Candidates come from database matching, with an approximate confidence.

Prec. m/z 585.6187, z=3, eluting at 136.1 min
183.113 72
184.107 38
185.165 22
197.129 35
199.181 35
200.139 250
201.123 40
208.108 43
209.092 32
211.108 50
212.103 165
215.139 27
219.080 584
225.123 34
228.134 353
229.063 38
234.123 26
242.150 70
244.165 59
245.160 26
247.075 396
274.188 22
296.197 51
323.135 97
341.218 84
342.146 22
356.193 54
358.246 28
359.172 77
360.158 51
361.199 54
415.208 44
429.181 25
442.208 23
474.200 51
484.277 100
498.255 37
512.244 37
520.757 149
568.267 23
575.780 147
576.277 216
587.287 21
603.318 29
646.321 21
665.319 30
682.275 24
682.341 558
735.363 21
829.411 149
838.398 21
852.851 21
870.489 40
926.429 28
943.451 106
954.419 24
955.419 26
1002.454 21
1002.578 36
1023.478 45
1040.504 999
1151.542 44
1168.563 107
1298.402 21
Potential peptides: {"DMLNIQPNFPSHWR": "very high, 99%"}
Chemical formula: C79H115N23O21S | Matched intensity: 81% | Protein: Hydrolase, haloacid dehalogenase-like family (CT1315, Q8KCU5) | Species: Chlorobaculum tepidum | Residues whose order the peaks leave open: D1-M2, P10-S11, W13-R14
Peak identities:
mz,ion
1040.504,y8
219.080,a2
682.341,y5
247.075,b2
228.134,int(LN)
200.139,int(LN-CO)
576.277,y9-NH3²⁺
212.103,int(PN)
520.757,y8²⁺
829.411,y6
575.780,y9-H2O²⁺
1168.563,y9
943.451,y7
341.218,int(LNI)
359.172,int(MLN)
242.150,int(IQ)
356.193,int(NIQ)
361.199,y2
474.200,b4
360.158,b3
1023.478,y8-NH3
415.208,y6²⁺
1151.542,y9-NH3
229.063,b2-H2O
184.107,int(PN-CO)
498.255,y3
512.244,y8-NH3²⁺
665.319,y5-NH3
568.267,y4-NH3
342.146,b3-H2O
587.287,b5

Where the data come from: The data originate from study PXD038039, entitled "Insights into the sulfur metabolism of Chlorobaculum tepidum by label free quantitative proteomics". This sample is of Chlorobaculum tepidum TLS origin. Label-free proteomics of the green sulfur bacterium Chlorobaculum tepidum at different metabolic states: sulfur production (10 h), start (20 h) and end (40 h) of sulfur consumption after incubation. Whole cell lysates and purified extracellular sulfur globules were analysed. The sample: material: whole cell lysate; time: 20 hours post incubation. The digest was prepared with trypsin. Fragment ions were generated by HCD.